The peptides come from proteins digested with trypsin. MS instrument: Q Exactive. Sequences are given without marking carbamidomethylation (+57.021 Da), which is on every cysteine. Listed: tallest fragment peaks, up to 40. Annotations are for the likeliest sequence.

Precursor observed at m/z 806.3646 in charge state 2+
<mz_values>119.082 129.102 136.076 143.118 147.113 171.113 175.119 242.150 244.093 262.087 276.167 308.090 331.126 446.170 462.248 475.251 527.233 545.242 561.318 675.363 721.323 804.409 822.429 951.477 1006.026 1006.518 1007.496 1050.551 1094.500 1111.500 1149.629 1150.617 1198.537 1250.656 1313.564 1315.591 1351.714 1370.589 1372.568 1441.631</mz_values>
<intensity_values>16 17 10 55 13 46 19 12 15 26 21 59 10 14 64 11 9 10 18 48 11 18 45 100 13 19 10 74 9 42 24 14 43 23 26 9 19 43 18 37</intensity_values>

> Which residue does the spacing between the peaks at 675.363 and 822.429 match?
A residue mass of 147.068, that of phenylalanine (F), matches the observed gap of 147.066.

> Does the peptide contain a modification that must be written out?
Negative.

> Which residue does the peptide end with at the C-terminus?
That is arginine (R).

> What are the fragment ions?
a2 = 143.118, b2 = 171.113, y1 = 175.119, b3 = 242.150, int. AGD = 244.093, y2 = 276.167, int. AGDS = 331.126, y3 = 462.248, y4 = 561.318, y5 = 675.363, y12²⁺ = 721.323, y6-H2O = 804.409, y6 = 822.429, y7 = 951.477, y8 = 1111.500, y9 = 1198.537, y10 = 1313.564, y11 = 1370.589, y12 = 1441.631

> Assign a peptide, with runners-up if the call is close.
GIAGDSCEFNVWTR (0.99)

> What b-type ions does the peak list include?
b2 and b3.